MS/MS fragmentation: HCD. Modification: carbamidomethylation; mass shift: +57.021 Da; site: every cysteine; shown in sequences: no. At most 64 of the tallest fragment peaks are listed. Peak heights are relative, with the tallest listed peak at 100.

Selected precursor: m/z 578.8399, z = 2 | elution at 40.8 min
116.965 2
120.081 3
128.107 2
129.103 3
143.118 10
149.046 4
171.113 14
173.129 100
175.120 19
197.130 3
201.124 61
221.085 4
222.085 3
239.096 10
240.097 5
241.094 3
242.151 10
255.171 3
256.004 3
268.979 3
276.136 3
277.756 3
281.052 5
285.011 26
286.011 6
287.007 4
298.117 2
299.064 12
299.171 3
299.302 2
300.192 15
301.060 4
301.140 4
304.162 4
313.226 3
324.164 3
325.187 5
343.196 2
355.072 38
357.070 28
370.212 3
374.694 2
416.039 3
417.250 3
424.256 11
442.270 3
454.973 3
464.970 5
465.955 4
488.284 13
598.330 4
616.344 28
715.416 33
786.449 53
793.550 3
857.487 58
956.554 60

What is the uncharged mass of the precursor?
Take the m/z, subtract 1.00728, multiply what remains by 2, and you get 1155.665 Da.

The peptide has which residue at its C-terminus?
Arginine, i.e. R.

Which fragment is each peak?
173.129 (a2); 201.124 (b2); 956.554 (y9); 857.487 (y8); 786.449 (y7); 715.416 (y6); 616.344 (y5); 175.120 (y1); 300.192 (b3); 171.113 (internal VA); 488.284 (y4); 424.256 (b5-18); 242.151 (internal VAA); 143.118 (internal VA-28); 598.330 (y5-18); 304.162 (y2); 299.171 (internal AVQ); 370.212 (internal AAVQ); 417.250 (y3); 442.270 (b5)

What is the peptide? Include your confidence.
TVVAAVQAIER 99%

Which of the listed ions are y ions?
y1, y2, y3, y4, y5, y6, y7, y8 and y9.

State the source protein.
Zinc finger protein 398 (ZNF398, Q8TD17), residues 45 to 55.

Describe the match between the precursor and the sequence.
From the calculated m/z, 578.8379, an error of +3.5 ppm follows.

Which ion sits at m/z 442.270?
Ion: b5. m/z: 442.270. Corresponds to the first 5 residues (TVVAA), charge 1+.